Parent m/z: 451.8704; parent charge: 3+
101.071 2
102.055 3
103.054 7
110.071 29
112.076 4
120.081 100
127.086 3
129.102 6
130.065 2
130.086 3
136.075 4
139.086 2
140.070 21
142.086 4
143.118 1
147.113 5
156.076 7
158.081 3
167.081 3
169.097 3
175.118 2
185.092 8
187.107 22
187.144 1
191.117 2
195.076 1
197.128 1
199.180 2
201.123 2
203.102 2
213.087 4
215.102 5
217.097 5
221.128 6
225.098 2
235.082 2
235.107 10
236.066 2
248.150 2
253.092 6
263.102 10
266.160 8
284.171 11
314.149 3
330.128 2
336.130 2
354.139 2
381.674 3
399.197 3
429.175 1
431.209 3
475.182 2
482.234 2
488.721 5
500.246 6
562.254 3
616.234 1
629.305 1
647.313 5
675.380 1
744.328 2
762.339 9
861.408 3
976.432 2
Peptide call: ETFDVDFTDHK (0.99)
PTMs: none
Calculated monoisotopic mass: 1352.5885 Da
Precursor error: +0.7 ppm
Explained intensity: 72%
Bond coverage: 9 of 10
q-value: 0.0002
Species: Brugia malayi
Precursor neutral mass: 1352.589 Da
Residues whose order the peaks leave open: E1-T2
Peak assignments:
102.06 a(1)
110.07 Imm-H
120.08 Imm-F
129.10 y(1)-H2O
130.09 y(1)-NH3
147.11 y(1)
187.11 int. DV-CO
203.10 a(2)
213.09 b(2)-H2O
215.10 int. DV
225.10 int. DH-CO
235.11 int. FD-CO
253.09 int. DH
263.10 int. FD
266.16 y(2)-H2O
284.17 y(2)
330.13 int. DVD
336.13 int. TDH-H2O
354.14 int. TDH
381.67 y(6)++
399.20 y(3)
431.21 y(7)++
475.18 b(4)-H2O
482.23 y(4)-H2O
488.72 y(8)++
500.25 y(4)
562.25 y(9)++
629.31 y(5)-H2O
647.31 y(5)
744.33 y(6)-H2O
762.34 y(6)
861.41 y(7)
976.43 y(8)

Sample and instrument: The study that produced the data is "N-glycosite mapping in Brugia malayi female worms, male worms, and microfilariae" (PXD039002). The sample derives from Brugia malayi. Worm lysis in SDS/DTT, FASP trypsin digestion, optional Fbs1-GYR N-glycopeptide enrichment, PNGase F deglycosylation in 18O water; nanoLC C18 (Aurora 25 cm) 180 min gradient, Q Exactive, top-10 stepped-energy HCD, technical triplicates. Recorded for this sample: material: microfilariae; time: microfilariae; treatment: PNGase F deglycosylation in 18O water; extract: total tryptic peptides (no enrichment). The peptides come from proteins digested with trypsin. Peptides were fragmented with HCD and the spectra were recorded on Q Exactive.